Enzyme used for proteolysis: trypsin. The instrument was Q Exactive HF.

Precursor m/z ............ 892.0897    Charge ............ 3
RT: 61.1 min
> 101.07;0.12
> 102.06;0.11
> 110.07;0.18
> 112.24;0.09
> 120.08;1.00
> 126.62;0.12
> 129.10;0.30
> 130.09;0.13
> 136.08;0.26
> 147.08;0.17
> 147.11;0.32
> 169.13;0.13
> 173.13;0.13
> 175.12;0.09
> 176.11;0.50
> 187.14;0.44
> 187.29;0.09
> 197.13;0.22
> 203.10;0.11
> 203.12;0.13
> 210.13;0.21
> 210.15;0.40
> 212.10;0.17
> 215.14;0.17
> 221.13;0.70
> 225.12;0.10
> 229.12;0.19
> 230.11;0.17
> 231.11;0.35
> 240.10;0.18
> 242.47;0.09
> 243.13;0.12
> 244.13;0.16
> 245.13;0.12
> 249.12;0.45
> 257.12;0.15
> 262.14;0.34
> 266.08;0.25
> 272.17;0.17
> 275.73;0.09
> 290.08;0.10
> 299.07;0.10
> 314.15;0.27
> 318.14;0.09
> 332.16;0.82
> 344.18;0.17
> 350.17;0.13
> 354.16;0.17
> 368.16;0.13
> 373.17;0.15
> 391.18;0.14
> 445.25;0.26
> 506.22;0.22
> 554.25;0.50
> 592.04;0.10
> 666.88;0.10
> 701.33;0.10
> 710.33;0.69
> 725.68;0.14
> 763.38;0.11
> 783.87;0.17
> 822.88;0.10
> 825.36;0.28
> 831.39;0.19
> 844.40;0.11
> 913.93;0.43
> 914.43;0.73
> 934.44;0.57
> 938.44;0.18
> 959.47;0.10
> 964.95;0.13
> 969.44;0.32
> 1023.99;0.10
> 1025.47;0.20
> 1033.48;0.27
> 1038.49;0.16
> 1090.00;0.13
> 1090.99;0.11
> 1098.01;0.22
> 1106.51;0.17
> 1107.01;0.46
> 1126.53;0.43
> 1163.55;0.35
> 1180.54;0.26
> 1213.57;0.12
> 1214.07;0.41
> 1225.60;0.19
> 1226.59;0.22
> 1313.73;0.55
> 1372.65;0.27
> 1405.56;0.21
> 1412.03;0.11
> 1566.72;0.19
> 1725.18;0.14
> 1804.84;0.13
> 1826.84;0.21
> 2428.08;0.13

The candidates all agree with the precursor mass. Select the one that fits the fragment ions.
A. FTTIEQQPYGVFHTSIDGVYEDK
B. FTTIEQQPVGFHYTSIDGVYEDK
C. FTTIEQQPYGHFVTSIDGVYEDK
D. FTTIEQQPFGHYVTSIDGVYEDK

Answer: C
Series b and y, matched ions: 17 for A, 15 for B, 19 for C and 17 for D.

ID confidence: 99%
Annotation: 147.11: y1, 262.14: y2, 391.18: y3, 554.25: y4, 710.33: y6, 825.36: y7, 938.44: y8, 1025.47: y9, 1126.53: y10, 1225.60: y11, 1372.65: y12, 1566.72: y14, 783.87: y14(2+), 1826.84: y16, 913.93: y16(2+), 1106.51: y19(2+), 1213.57: y21(2+), 249.12: b2, 350.17: b3, 129.10: y1-18, 130.09: y1-17, 244.13: y2-18, 373.17: y3-18, 969.44: y17-17(2+), 1033.48: y18-17(2+), 1098.01: y19-17(2+), 231.11: b2-18, 332.16: b3-18, 445.25: b4-18, 831.39: b7-17, 221.13: a2, 187.14: internal TI-28, 197.13: internal TI-18, 203.10: internal TT, 215.14: internal TI, 225.12: internal IE-18, 229.12: internal ID, 243.13: internal IE, 257.12: internal QQ, 318.14: internal PYG, 344.18: internal TIE, 701.33: internal PYGHFV, 101.07: immonium Q, 102.06: immonium E, 110.07: immonium H, 120.08: immonium F, 136.08: immonium Y, 914.43: y16(2+) isotope